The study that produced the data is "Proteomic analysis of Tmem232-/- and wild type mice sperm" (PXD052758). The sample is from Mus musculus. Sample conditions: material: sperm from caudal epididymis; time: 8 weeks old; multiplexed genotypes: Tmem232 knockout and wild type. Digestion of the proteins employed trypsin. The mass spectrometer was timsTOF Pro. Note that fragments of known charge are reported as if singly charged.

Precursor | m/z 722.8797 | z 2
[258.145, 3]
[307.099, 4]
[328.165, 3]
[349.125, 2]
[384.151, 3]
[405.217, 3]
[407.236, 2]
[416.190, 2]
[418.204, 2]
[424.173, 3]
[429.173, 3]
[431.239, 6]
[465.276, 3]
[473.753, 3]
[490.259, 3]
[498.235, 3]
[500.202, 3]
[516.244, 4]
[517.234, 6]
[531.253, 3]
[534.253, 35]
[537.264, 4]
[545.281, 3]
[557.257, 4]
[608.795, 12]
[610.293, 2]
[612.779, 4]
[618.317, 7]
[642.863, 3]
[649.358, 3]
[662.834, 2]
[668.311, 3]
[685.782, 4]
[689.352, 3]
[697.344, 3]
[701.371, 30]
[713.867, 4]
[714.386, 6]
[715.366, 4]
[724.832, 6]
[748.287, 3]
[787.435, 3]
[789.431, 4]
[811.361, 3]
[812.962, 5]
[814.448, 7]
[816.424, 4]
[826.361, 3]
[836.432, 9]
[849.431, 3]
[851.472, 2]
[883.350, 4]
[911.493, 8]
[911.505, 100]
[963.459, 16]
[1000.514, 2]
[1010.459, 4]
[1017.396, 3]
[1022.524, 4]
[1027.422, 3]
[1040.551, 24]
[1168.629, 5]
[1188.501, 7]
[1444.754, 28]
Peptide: FEKEPLGVNAQGR (99%)
Molecular formula: C63H101N19O20; Precursor mass error: -1.5 ppm; Cleavages seen: 8 of 12; Protein's organism: Mus musculus; Precursor neutral mass: 1443.745 Da; Termini: one end was not made by the enzyme; Stretches of unproven order: G7-V8, A10-R13
Peak annotations: y9 = 911.51, b4 = 534.25, y7 = 701.37, precursor = 1444.75, y10 = 1040.55, y8 = 814.45, y4 = 431.24, b4-NH3 = 517.23, y11 = 1168.63, y10-H2O = 1022.52, b4-H2O = 516.24, precursor-H2O++ = 713.87, y5 = 545.28, b3 = 405.22, internal EK = 258.15, y12++ = 649.36